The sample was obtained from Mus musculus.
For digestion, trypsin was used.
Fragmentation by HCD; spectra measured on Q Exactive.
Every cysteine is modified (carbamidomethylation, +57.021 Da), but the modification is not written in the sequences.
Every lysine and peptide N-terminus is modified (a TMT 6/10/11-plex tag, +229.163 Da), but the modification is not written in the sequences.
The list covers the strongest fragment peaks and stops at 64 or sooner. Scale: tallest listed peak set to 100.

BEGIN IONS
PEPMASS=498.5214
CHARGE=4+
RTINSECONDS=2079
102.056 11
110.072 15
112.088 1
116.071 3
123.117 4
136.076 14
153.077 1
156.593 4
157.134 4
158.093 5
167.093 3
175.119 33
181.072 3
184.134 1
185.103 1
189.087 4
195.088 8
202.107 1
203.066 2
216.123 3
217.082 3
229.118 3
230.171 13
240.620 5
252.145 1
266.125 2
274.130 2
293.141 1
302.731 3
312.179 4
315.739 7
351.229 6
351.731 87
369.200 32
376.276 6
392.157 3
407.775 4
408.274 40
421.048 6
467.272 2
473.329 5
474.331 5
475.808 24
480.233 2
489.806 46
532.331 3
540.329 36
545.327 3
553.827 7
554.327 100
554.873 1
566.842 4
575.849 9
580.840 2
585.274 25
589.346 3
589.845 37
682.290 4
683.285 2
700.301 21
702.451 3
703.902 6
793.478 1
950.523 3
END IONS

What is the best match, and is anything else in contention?
KDLYEAIDSEGHR - secure, 99%

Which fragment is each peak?
175.119 y1 +R | 312.179 y2 +H | 156.593 y2 2+ | 369.200 y3 +G | 185.103 y3 2+ | 585.274 y5 +SE | 293.141 y5 2+ | 700.301 y6 +D | 702.451 b2 +KD | 351.731 b2 2+ | 408.274 b3 2+ +L | 489.806 b4 2+ +Y | 554.327 b5 2+ +E | 589.845 b6 2+ +A | 703.902 b8 2+ +ID | 158.093 y1-NH3 | 480.233 y4-H2O | 240.620 y4-H2O 2+ | 682.290 y6-H2O | 545.327 b5-H2O 2+ | 580.840 b6-H2O 2+ | 167.093 internal GH-CO | 189.087 internal SE-CO | 195.088 internal GH | 203.066 internal DS | 217.082 internal SE | 229.118 internal DL | 102.056 immonium E | 110.072 immonium H | 112.088 immonium R-NH3 | 136.076 immonium Y | 230.171 intact tag

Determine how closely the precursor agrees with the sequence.
By calculation the m/z is 498.5204, which means an error of +2.0 ppm.

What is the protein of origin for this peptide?
Small integral membrane protein 8 (Smim8, Q9CQQ0), residues 75 to 87.

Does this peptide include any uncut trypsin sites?
1 left uncut: after K1.